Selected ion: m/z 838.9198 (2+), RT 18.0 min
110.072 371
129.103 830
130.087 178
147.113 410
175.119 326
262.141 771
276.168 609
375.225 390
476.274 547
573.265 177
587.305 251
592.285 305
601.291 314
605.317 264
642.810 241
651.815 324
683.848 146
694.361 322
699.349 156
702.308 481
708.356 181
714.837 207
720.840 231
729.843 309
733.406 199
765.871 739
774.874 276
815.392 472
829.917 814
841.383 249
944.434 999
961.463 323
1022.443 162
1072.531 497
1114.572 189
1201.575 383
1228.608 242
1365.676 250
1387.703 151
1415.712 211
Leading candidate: ASREEEIEKETLDK
Match confidence: firm
Calculated mass: 1675.8265 Da
Mass error: -0.8 ppm
Explained intensity: 71%
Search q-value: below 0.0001
Measured neutral mass: 1675.825 Da
Annotation:
110.072 371 none
129.103 830 y1-H2O+
130.087 178 y1-NH3+
147.113 410 y1+
175.119 326 none
262.141 771 y2+
276.168 609 none
375.225 390 y3+
476.274 547 y4+
573.265 177 b5+
587.305 251 y5-H2O+
592.285 305 b10-H2O++
601.291 314 b10++
605.317 264 y5+
642.810 241 b11-H2O++
651.815 324 b11++
683.848 146 none
694.361 322 none
699.349 156 b12-H2O++
702.308 481 b6+
708.356 181 b12++
714.837 207 none
720.840 231 none
729.843 309 none
733.406 199 y6+
765.871 739 b13++
774.874 276 none
815.392 472 b7+
829.917 814 p-H2O++
841.383 249 none
944.434 999 b8+
961.463 323 none
1022.443 162 none
1072.531 497 b9+
1114.572 189 none
1201.575 383 b10+
1228.608 242 none
1365.676 250 none
1387.703 151 a12+
1415.712 211 b12+

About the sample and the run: Protease used: trypsin. Method used for fragmentation: HCD.